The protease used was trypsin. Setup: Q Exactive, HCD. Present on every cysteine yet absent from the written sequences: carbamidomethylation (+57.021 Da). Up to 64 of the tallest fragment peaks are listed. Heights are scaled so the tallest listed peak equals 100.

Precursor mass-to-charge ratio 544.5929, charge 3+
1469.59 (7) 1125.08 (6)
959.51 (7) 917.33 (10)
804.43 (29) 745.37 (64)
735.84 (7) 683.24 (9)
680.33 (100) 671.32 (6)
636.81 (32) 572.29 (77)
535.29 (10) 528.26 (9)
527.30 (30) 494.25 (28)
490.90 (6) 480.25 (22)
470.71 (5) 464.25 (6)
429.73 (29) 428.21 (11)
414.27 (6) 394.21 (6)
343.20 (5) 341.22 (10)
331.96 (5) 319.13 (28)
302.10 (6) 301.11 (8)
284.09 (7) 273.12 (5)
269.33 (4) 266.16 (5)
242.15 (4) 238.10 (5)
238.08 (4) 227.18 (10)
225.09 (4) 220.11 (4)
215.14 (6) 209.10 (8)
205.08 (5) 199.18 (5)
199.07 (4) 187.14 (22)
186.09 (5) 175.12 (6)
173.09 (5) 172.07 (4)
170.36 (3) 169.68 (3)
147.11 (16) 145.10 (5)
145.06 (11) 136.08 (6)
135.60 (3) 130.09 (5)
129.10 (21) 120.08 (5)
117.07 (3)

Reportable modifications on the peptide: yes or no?
Modifications to report: none.

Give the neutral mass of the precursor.
Using (m/z − 1.00728) × 3, the mass is 1630.757 Da.

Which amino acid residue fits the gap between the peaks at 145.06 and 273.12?
That is a gap of 128.06, so it matches glutamine (Q) (residue mass 128.06).

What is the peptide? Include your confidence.
SGQSEGVEAPEETRR, probability 99%

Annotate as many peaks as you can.
175.12 (y1), 394.21 (y6++), 429.73 (y7++), 494.25 (y8++), 572.29 (y10++), 636.81 (y11++), 680.33 (y12++), 145.06 (b2), 273.12 (b3), 735.84 (y13-NH3++), 117.07 (a2)

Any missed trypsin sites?
Yes: after R14 (1 in all).

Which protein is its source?
Apolipoprotein B receptor (Apobr, Q8VBT6), residues 69 to 83.

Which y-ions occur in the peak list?
y1, y6, y7, y8, y10, y11 and y12.